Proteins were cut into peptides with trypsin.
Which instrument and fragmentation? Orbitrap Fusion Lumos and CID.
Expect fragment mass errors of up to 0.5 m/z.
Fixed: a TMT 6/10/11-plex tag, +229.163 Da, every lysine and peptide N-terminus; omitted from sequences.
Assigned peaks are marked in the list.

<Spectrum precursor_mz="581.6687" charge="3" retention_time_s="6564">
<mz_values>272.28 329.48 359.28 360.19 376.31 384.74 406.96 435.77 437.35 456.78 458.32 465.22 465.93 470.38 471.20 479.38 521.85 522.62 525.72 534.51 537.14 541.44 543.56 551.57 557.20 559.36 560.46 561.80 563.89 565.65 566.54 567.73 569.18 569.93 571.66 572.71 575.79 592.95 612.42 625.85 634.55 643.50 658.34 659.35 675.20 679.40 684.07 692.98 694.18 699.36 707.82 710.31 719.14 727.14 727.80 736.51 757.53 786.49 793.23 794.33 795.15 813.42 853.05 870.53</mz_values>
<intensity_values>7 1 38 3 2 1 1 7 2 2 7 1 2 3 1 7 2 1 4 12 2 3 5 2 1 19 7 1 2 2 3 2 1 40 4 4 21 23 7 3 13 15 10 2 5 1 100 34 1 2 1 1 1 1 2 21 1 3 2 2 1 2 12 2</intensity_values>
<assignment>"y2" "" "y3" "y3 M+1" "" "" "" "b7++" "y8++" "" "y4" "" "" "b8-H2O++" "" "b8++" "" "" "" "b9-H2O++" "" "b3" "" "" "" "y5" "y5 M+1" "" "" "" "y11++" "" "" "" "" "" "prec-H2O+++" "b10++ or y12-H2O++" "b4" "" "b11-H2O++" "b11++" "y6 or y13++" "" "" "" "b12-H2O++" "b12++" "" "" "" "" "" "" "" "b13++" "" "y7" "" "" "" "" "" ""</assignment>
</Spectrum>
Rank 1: VVLASNGSQVTVSPR
Reliability: secure, 99%
PTMs: only the fixed ones
Calculated mass: 1741.9889 Da
Error: -2.7 ppm
Share of listed intensity explained: 74%
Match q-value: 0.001
Residues the ladder does not order: V1-L3, S5-G7, Q9-V10, P14-R15